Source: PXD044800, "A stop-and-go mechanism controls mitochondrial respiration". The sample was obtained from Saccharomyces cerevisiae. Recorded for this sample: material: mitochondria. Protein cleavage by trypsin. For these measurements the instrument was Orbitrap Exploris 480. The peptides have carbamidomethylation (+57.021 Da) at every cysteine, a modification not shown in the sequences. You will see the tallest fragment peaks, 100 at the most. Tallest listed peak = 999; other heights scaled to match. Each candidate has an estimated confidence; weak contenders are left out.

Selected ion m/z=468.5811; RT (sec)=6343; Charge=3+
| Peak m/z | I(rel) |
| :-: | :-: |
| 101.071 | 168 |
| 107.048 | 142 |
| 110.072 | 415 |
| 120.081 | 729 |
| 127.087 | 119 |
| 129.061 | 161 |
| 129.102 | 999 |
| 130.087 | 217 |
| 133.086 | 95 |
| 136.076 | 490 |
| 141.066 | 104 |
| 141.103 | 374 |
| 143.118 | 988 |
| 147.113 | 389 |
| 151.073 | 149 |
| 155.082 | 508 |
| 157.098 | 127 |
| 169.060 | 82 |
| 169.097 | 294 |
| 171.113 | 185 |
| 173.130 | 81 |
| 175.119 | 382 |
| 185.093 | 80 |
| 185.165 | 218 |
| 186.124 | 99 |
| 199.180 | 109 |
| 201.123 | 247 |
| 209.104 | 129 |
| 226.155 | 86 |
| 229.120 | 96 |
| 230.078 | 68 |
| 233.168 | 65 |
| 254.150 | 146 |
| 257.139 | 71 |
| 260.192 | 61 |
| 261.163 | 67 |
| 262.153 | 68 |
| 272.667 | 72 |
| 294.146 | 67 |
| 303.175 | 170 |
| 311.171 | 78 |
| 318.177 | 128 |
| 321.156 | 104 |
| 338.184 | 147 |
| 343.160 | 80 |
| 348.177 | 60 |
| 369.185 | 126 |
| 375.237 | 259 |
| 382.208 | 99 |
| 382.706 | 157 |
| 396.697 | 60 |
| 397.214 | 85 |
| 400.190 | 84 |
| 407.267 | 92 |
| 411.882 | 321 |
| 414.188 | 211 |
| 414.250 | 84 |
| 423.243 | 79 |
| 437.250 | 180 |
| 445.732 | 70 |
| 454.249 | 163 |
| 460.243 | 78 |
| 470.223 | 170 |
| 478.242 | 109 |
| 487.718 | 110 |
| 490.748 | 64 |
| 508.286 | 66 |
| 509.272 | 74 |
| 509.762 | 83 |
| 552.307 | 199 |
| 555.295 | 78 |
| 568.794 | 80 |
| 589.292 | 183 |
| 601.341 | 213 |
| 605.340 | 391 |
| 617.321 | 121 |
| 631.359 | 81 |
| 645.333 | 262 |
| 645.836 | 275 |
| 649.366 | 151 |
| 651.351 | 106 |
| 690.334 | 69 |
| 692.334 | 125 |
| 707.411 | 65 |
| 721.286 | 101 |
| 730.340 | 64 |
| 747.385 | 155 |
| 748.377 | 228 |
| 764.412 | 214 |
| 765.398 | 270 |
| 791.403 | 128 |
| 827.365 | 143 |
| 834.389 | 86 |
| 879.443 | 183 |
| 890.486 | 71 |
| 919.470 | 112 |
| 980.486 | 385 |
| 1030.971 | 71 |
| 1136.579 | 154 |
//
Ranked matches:
1) GIPGVTDYGHFLK (0.99)
Matched intensity: 40% | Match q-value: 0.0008 | Source protein: Rotenone-insensitive NADH-ubiquinone oxidoreductase, mitochondrial (NDI1, P32340) | Location: 184-196 | Organism: Saccharomyces cerevisiae | Measured neutral mass: 1402.721 Da | Peptide ends: one end was not made by the enzyme | Stretches of unproven order: G1-I2, G4-V5, F11-L12
Peak annotations: 110.072 [Imm-H], 120.081 [Imm-F], 129.102 [y1-H2O], 130.087 [y1-NH3], 136.076 [Imm-Y], 143.118 [a2], 147.113 [y1], 171.113 [b2], 254.150 [internal PGV], 272.667 [y4(2+)], 382.706 [y6(2+)], 407.267 [y3], 411.882 [y11(3+)], 470.223 [internal PGVTD], 490.748 [y8(2+)], 568.794 [y10(2+)], 601.341 [y5], 617.321 [y11(2+)], 747.385 [y6-NH3], 764.412 [y6], 879.443 [y7], 980.486 [y8], 1136.579 [y10]